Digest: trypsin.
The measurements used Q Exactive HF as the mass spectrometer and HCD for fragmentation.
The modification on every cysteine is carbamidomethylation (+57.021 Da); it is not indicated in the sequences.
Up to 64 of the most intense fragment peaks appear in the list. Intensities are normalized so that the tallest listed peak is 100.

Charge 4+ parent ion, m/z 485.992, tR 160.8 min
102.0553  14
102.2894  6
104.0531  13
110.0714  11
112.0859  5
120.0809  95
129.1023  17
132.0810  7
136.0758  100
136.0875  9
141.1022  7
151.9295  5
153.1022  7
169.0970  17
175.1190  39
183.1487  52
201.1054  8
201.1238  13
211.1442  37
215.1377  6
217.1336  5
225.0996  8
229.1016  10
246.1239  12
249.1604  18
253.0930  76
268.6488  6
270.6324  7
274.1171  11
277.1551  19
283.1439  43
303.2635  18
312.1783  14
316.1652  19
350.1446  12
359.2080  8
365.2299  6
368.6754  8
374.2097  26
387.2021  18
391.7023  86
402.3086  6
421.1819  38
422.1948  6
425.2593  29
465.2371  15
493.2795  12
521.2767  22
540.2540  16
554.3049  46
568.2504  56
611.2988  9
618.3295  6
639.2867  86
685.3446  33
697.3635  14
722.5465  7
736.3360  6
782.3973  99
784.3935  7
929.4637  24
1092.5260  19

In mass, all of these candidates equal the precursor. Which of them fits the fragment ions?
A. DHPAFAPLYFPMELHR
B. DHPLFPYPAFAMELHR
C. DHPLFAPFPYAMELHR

Choice A (DHPAFAPLYFPMELHR). The matched b and y ions number 17 for A, 7 for B and 7 for C.

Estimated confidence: 99%
Peaks accounted for: [(175.1190, "y1"), (312.1783, "y2"), (425.2593, "y3"), (554.3049, "y4"), (685.3446, "y5"), (782.3973, "y6"), (391.7023, "y6 2+"), (929.4637, "y7"), (465.2371, "y7 2+"), (1092.5260, "y8"), (253.0930, "b2"), (350.1446, "b3"), (421.1819, "b4"), (568.2504, "b5"), (639.2867, "b6"), (736.3360, "b7"), (368.6754, "b7 2+"), (268.6488, "y4-H2O 2+"), (225.0996, "a2"), (540.2540, "a5"), (141.1022, "int(PA-CO)"), (169.0970, "int(PA)"), (183.1487, "int(PL-CO)"), (201.1054, "int(PM-CO)"), (211.1442, "int(PL)"), (229.1016, "int(PM)"), (249.1604, "int(LY-CO)"), (277.1551, "int(LY)"), (316.1652, "int(PAF)"), (374.2097, "int(PLY)"), (387.2021, "int(PAFA)"), (521.2767, "int(PLYF)"), (618.3295, "int(PLYFP)"), (102.0553, "immonium E"), (104.0531, "immonium M"), (110.0714, "immonium H"), (112.0859, "immonium R-NH3"), (120.0809, "immonium F"), (136.0758, "immonium Y")]